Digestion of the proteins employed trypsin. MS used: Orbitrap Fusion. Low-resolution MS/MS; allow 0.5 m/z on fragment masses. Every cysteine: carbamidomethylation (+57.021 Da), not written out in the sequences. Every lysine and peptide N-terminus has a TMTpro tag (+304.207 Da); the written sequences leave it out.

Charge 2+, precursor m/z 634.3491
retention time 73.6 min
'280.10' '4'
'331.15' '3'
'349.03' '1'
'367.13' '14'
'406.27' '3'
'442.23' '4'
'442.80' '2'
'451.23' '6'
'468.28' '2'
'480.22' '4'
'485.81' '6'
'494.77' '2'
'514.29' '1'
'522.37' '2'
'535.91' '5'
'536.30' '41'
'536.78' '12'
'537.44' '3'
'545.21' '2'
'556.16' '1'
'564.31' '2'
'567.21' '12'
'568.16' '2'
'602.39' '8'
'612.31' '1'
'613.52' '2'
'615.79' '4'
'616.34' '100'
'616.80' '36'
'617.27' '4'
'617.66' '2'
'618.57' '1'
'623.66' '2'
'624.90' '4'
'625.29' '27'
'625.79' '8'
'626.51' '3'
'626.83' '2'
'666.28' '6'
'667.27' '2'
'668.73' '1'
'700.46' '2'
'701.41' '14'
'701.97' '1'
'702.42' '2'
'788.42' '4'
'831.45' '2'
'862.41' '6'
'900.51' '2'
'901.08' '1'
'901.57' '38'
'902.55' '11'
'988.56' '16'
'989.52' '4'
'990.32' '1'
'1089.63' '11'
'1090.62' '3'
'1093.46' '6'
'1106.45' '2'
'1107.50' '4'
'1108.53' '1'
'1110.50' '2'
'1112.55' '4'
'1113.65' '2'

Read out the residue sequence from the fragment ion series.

The precursor ion at m/z 634.3491 carries charge 2+, so its neutral mass is 1266.684 Da.

y ions, from the C-terminus, starting at water plus a proton (19.018):
y2 280.10: +261.08 = a gap that could be C(+57.02) + T, or F + N, or M(+15.99) + N
y3 367.13: +87.03 = S
y4 480.22: +113.09 = L/I
y5 567.21: +86.99 = S
y6 666.28: +99.07 = V
y8 862.41: +196.13 = a gap that could be P + V
Last y ion to MH+: 405.28 = T with the terminal +304.21

Take a proton (1.007) as the start and read the b series from the N-terminus:
b1 406.27: +405.26 = T with the terminal +304.21
b3 602.39: +196.12 = a gap that could be P + V
b4 701.41: +99.02 = V
b5 788.42: +87.01 = S
b6 901.57: +113.15 = L/I
b7 988.56: +86.99 = S
b8 1089.63: +101.07 = T
How far from the last b ion to MH+ minus water? 160.05 = C(+57.02)

These steps get as far as T(196.12 Da)VSLSTC, leaving the gaps open. I and L are not distinguished.

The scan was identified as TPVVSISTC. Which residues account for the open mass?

196.12 Da is PV, whose residues add up to 196.121.
The peptide's calculated mass is 1266.681 Da.

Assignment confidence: 99%
Fragment assignments: y_2 at 280.10, y_3 at 367.13, b_1 at 406.27, y_4 at 480.22, y_5 at 567.21, y_5 isotope at 568.16, b_3 at 602.39, precursor-H2O^2+ at 625.29, y_6 at 666.28, y_6 isotope at 667.27, b_4 at 701.41, b_5 at 788.42, y_8 at 862.41, b_6 at 901.57, b_6 isotope at 902.55, b_7 at 988.56, b_7 isotope at 989.52, b_8 at 1089.63, b_8 isotope at 1090.62